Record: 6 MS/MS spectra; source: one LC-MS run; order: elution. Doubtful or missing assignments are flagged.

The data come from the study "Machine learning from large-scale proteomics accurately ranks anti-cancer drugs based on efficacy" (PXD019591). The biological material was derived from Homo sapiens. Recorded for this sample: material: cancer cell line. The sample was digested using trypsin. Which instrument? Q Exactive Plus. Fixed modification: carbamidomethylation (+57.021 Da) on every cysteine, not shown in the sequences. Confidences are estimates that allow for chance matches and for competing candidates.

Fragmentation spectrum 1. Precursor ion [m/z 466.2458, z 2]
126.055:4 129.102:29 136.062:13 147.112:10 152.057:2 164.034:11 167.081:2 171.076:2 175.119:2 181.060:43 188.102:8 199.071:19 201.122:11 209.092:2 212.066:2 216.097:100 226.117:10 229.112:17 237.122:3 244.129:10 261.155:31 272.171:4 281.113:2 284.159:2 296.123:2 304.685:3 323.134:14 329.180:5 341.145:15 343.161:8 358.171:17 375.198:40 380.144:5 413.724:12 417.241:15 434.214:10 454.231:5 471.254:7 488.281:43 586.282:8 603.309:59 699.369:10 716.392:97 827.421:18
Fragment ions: y1 147.11 | y2 261.16 | y3 375.20 | y4 488.28 | y5 603.31 | y6 716.39 | b2 216.10 | b3 329.18 | y1-H2O 129.10 | y2-NH3 244.13 | y3-NH3 358.17 | y4-NH3 471.25 | y5-NH3 586.28 | y6-NH3 699.37 | y7-NH3 827.42 | y7-H2O²⁺ 413.72 | b2-NH3 199.07 | a2 188.10 | int(DIN) 343.16
Rank 1: SQLDINNK
How sure: 0.99

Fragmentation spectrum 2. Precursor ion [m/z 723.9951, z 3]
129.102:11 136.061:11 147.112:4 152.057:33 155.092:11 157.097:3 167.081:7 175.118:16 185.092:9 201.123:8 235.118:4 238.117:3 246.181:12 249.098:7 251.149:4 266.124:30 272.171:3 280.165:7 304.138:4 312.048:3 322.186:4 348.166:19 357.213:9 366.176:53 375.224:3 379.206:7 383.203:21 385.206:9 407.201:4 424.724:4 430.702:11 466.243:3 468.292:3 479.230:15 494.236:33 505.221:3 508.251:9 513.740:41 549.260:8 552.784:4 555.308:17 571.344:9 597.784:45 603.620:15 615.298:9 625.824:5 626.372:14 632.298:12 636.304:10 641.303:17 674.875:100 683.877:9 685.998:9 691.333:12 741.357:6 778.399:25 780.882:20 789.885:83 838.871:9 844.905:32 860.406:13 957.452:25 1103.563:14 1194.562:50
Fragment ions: y1 175.12 | y4 508.25 | y5 636.30 | y7 860.41 | y7²⁺ 430.70 | y8 957.45 | y8²⁺ 479.23 | y15²⁺ 838.87 | b3 366.18 | b4 494.24 | y9-H3PO4²⁺ 513.74 | y10-H3PO4²⁺ 549.26 | y11-H3PO4 1194.56 | y11-H3PO4²⁺ 597.78 | y12-H3PO4²⁺ 641.30 | y14-H3PO4²⁺ 741.36 | y15-H3PO4²⁺ 789.89 | b3-H2O 348.17 | a2 201.12 | a4 466.24 | precursor-H3PO4³⁺ 691.33 | int(PS-CO) 157.10 | int(PS-H2O) 167.08 | int(PS) 185.09 | int(PH) 235.12 | int(LH) 251.15 | int(HQ) 266.12 | int(LHQ) 379.21 | int(PSLS) 385.21
Rank 1: DLHQPSLSPAS(ph)PHSQGFER
How sure: 0.99

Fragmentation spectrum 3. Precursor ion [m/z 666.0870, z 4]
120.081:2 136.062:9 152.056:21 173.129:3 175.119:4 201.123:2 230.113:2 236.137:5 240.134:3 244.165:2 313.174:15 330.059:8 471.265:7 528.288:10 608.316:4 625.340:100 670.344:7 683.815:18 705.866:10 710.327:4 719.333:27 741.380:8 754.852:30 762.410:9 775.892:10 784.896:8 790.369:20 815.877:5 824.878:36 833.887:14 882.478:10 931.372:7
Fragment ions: y1 175.12 | y5 471.27 | y5²⁺ 236.14 | y6 528.29 | y7 625.34 | y7²⁺ 313.17 | y10 882.48 | b8 931.37 | b13²⁺ 683.82 | b14²⁺ 719.33 | b15²⁺ 754.85 | b16²⁺ 790.37 | b17²⁺ 833.89 | y7-NH3 608.32 | b14-H3PO4²⁺ 670.34 | b14-H2O²⁺ 710.33 | b15-H3PO4²⁺ 705.87 | b16-H3PO4²⁺ 741.38 | b17-H3PO4²⁺ 784.90 | b17-H2O²⁺ 824.88 | int(SL-CO) 173.13 | int(SL) 201.12 | int(AAS) 230.11
Rank 1: GSQHS(ph)PTRPPVAAAAASLGSLPGPGAAR
How sure: 0.70
Other possibilities: GS(ph)QHSPTRPPVAAAAASLGSLPGPGAAR (prob. 0.15)
These differ only in where the modification sits.

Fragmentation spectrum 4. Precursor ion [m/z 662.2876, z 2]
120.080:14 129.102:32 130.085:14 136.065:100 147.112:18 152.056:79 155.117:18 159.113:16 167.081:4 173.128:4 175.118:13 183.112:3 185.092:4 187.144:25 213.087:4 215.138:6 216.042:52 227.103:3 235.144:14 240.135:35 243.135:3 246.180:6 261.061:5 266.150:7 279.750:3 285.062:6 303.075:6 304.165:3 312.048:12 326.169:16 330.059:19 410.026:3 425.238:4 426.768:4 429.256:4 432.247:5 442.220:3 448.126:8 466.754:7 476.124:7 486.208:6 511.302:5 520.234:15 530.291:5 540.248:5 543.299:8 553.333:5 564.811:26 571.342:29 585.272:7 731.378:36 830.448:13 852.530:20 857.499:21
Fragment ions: y1 147.11 | y2 246.18 | y5 571.34 | y6 731.38 | y7 830.45 | y1-H2O 129.10 | y1-NH3 130.09 | y5-H2O 553.33 | b3-H2O 476.12 | a2 303.08
Rank 1: YS(ph)YVCPDLVK
How sure: 0.85
Other possibilities: YSY(ph)VCPDLVK (prob. 0.10)
These differ only in where the modification sits.

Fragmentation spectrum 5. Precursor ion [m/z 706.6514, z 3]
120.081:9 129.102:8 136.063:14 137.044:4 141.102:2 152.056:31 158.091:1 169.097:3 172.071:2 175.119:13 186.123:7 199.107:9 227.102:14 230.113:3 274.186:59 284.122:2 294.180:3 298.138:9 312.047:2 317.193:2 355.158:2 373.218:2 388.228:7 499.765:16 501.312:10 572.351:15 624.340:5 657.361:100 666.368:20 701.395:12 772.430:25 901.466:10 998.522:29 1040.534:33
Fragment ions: y1 175.12 | y3 317.19 | y4 388.23 | y5 501.31 | y6 572.35 | y7 701.40 | y8 772.43 | y9 901.47 | y10 998.52 | y10²⁺ 499.77 | y1-NH3 158.09 | int(PAD) 284.12 | int(EPA) 298.14
Rank 1: ATT(ph)PADGEEPAPEAEALAAAR
How sure: 0.65
Other possibilities: AT(ph)TPADGEEPAPEAEALAAAR (prob. 0.25)
These differ only in where the modification sits.

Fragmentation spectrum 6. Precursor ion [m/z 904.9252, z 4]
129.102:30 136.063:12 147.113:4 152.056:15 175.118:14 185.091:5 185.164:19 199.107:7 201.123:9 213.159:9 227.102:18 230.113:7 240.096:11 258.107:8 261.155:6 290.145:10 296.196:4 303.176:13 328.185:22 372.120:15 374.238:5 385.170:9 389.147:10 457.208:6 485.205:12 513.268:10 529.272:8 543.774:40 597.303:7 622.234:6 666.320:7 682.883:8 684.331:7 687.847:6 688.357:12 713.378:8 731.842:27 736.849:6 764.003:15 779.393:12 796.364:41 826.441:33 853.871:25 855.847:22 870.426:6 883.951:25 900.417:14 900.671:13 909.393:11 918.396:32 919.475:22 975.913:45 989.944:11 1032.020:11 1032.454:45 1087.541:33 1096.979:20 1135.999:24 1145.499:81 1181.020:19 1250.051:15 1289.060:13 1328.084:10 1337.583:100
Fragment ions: y1 175.12 | y2 303.18 | y4 529.27 | y8²⁺ 543.77 | y12²⁺ 731.84 | y13²⁺ 796.36 | y14²⁺ 853.87 | y15²⁺ 918.40 | y16²⁺ 975.91 | y17²⁺ 1032.45 | y18²⁺ 1096.98 | y19²⁺ 1145.50 | y19³⁺ 764.00 | y20²⁺ 1181.02 | y22²⁺ 1289.06 | y23²⁺ 1337.58 | b2 258.11 | b3 389.15 | y15-H2O²⁺ 909.39 | b2-H2O 240.10 | b3-NH3 372.12 | b4-NH3 485.21 | b5-H2O 597.30 | b6-H2O 684.33 | a2 230.11 | precursor-H2O⁴⁺ 900.42 | precursor-NH3⁴⁺ 900.67 | int(PS) 185.09 | int(PE-CO) 199.11 | int(LS) 201.12 | int(PE) 227.10 | int(PSEA) 385.17
Rank 1: QEMLLSLKPSEAPELDEDEGFGDWSQRPEQR
How sure: 0.99